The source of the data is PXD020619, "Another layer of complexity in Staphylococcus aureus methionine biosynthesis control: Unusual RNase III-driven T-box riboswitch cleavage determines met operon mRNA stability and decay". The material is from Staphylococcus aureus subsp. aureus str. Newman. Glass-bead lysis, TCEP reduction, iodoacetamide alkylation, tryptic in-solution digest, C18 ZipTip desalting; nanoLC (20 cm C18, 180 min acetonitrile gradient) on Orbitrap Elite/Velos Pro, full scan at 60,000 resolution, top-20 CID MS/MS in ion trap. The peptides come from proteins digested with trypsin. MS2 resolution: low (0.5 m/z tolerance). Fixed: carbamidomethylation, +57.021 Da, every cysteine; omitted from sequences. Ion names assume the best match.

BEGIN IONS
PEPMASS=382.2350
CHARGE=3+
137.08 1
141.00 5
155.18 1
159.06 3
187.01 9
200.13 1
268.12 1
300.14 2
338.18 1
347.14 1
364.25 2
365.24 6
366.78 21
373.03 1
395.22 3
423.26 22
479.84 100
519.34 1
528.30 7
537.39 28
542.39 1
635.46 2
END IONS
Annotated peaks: y6(2+) = 366.78, y7(2+) +L = 423.26, y8(2+) +L = 479.84, y9(2+) +D = 537.39, b2 +AD = 187.01, y9-18(2+) = 528.30, b4-18 = 395.22, a2 = 159.06
Best candidate: ADLLNVLK(+8.01)DK(+8.01)
Est. probability: 0.99
Bond coverage: 4 of 9
Protein's organism: Staphylococcus aureus
Residues the ladder does not order: N5-K10